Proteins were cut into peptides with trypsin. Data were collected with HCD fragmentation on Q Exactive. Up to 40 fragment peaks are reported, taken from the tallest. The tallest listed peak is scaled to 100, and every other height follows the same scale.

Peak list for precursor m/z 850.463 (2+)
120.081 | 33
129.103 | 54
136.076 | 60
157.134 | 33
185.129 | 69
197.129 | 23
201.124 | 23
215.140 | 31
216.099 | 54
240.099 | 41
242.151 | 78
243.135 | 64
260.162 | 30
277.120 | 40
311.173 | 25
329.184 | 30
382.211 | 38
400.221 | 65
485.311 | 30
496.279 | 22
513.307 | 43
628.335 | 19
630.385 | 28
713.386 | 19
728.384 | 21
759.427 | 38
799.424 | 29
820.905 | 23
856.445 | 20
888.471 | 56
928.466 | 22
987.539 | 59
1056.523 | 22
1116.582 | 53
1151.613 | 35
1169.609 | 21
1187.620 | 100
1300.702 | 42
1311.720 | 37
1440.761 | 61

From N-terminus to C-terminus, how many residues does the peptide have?
15 residues in total.

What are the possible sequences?
ALSQLAEVEEKIEQL
Chance of being right: 99%

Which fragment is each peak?
- y10, 1187.620
- y2-H2O, 242.151
- b2, 185.129
- b4, 400.221
- y2-NH3, 243.135
- b13, 1440.761
- y8, 987.539
- y7, 888.471
- int(SQ), 216.099
- y9, 1116.582
- b5, 513.307
- y11, 1300.702
- y6, 759.427
- b4-H2O, 382.211
- b12, 1311.720
- a2, 157.134
- int(LSQ), 329.184
- y2, 260.162
- a5, 485.311
- y5, 630.385
- int(LSQ-H2O), 311.173
- int(LS), 201.124
- b5-NH3, 496.279
- y10-H2O, 1169.609
- b7, 713.386

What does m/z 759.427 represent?
m/z 759.427: y6, the last 6 residues (EKIEQL), charge 1+.

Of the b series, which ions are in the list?
b2, b4, b5, b7, b12 and b13.

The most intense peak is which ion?
m/z 1187.620 is due to y10, that is, the last 10 residues (AEVEEKIEQL), charge 1+.

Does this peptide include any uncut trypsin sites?
1: after K11.